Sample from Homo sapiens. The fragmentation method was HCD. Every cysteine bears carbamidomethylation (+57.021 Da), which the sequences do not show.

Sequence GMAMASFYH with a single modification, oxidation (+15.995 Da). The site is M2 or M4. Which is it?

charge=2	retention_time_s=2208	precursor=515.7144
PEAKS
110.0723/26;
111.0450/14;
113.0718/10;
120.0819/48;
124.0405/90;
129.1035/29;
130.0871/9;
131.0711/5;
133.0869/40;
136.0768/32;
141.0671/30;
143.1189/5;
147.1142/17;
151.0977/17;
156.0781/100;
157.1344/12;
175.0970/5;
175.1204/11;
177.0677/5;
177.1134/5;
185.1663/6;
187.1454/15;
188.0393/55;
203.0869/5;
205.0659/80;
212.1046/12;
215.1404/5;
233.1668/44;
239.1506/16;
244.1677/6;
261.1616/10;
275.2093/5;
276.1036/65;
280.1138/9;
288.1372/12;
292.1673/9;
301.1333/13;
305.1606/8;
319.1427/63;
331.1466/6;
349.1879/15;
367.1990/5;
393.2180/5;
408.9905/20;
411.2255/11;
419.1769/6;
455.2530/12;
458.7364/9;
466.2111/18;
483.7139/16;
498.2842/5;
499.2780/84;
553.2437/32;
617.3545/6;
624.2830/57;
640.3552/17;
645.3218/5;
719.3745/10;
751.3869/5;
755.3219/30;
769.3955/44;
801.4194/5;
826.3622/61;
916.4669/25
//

M2 fits b2 at 205.0659, b3 at 276.1036 and y7 at 826.3622; the alternative, M4, fails to. It is on M2, making the peptide GM(ox)AMASFYH.

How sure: 0.99
Ions assigned:
* 156.0781 = y1
* 319.1427 = y2
* 466.2111 = y3
* 553.2437 = y4
* 624.2830 = y5
* 755.3219 = y6
* 826.3622 = y7
* 205.0659 = b2
* 276.1036 = b3
* 301.1333 = y2-H2O
* 141.0671 = b2-CH4SO
* 212.1046 = b3-CH4SO
* 483.7139 = precursor-CH4SO^2
* 203.0869 = AM internal
* 110.0723 = imm(H)
* 120.0819 = imm(F)
* 136.0768 = imm(Y)